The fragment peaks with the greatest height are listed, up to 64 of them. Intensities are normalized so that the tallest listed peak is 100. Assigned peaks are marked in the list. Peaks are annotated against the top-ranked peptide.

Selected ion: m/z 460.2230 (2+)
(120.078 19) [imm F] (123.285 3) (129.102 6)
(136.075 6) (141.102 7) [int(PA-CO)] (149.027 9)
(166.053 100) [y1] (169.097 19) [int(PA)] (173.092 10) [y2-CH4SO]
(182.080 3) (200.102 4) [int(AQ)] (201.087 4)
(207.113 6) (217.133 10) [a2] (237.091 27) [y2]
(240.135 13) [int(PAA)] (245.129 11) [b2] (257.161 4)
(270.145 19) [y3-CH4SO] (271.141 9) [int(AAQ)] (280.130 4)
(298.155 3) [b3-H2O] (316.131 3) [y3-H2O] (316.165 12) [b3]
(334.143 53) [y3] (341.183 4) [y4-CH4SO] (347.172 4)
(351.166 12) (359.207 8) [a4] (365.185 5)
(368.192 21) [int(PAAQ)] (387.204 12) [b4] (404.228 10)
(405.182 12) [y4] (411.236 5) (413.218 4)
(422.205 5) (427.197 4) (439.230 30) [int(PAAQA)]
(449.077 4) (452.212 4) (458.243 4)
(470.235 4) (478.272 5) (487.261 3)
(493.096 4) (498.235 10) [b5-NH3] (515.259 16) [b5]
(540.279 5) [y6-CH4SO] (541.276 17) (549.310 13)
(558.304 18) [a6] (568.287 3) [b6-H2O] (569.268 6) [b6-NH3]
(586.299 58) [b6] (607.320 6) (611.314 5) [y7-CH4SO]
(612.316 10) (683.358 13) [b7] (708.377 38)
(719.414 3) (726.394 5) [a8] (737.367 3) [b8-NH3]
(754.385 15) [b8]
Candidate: FPAAQAPAM[+15.9949]
Estimated probability: 99%
Modifications: oxidation on M9
Elemental formula: C41H62N10O12S
Calculated monoisotopic mass: 918.4269 Da
Mass error: +4.9 ppm
Intensity explained: 73%
Bonds covered: 7 of 8
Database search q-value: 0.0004
From protein: BCL-6 corepressor-like protein 1 (BCORL1, Q5H9F3)
Organism: Homo sapiens
Residues whose order the peaks leave open: F1-P2

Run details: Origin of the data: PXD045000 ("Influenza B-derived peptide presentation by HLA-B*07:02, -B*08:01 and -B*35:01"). Taxonomy: Homo sapiens. Conditions of this sample: strain: C1R.B*35:01; material: B-lymphoblastoid cells; genotype: transfected with HLA-B*35:01; treatment: uninfected; extract: HLA class I peptides immunopurified with W6/32 antibody; fraction: pool 4. The peptides went into the measurement without being digested by a protease. Tandem mass spectra were obtained on Q Exactive.